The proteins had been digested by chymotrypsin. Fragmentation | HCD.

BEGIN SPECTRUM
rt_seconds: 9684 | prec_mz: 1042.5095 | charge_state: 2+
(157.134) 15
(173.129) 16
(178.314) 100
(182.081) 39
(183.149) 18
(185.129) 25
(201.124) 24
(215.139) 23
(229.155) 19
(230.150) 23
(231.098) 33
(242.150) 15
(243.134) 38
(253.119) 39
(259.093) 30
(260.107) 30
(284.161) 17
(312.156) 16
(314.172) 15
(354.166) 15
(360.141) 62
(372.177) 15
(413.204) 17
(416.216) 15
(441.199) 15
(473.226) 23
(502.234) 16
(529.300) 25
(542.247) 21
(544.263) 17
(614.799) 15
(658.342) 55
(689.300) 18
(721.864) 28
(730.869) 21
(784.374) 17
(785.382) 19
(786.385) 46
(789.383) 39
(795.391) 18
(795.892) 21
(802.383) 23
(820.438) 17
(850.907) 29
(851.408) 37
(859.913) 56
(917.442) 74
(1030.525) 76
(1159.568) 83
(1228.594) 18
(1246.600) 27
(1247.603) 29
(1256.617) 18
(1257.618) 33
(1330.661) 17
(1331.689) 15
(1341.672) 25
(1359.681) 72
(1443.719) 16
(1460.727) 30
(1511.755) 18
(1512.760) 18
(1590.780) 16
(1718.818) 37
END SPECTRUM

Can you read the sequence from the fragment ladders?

The precursor is at m/z 1042.5095, its charge is 2+, and its neutral mass is 2083.004 Da.

b ladder, starting at 1.007 for a proton, read from the N-terminus:
b2 230.150: +229.143 = a gap that fits K + T (order open)
b? 416.216: +186.066 = a gap that fits W, or A + D, or E + G (order open)
b? 529.300: +113.084 = L/I
b? 658.342: +129.042 = E
b? 789.383: +131.041 = M
b? 917.442: +128.059 = Q
b? 1030.525: +113.083 = L/I
b? 1159.568: +129.043 = E
b? 1246.600: +87.032 = S
b? 1359.681: +113.081 = L/I
b? 1460.727: +101.046 = T
b? 1718.818: +258.091 = possibly E + E
Subtracting water and the last b ion from MH+: 347.18 = an open gap

So far the sequence reads [229.143][186.066]LEMQLESLT[258.091][347.18], with masses in place of the unread parts. Each L may be isoleucine.

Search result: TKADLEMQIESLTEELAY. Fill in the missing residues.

The gap of 229.143 is TK, calculated 229.143.
The gap of 186.066 is AD, calculated 186.064.
The gap of 258.091 is EE, calculated 258.085.
The gap of 347.18 is LAY, calculated 347.185.
Total: 2083.003 Da calculated, 2083.004 Da from the precursor.

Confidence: very strong, 99%
Labelled peaks: 157.13 internal LA-CO, 173.13 internal SL-CO, 182.08 y1, 185.13 internal LA, 201.12 internal SL, 215.14 internal LT, 230.15 b2, 231.10 internal TE, 242.15 internal QI, 243.13 internal LE, 253.12 y2, 259.09 internal EE, 260.11 internal MQ, 284.16 b3-NH3, 314.17 internal ELA, 354.17 internal EEL-H2O, 360.14 internal TEE, 372.18 internal EEL, 416.22 b4, 473.23 internal LTEE, 502.23 internal LEMQ, 529.30 b5, 614.80 b11-H2O^2, 658.34 b6, 721.86 b13-H2O^2, 730.87 b13^2, 786.39 b14-H2O^2, 789.38 b7, 795.39 b14^2, 795.89 b14^2 13C, 850.91 b15-H2O^2, 851.41 b15-H2O^2 13C, 859.91 b15^2, 917.44 b8, 1030.53 b9, 1159.57 b10, 1228.59 b11-H2O, 1246.60 b11, 1247.60 b11 13C, 1331.69 a12, 1341.67 b12-H2O, 1359.68 b12, 1443.72 b13-NH3, 1460.73 b13, 1718.82 b15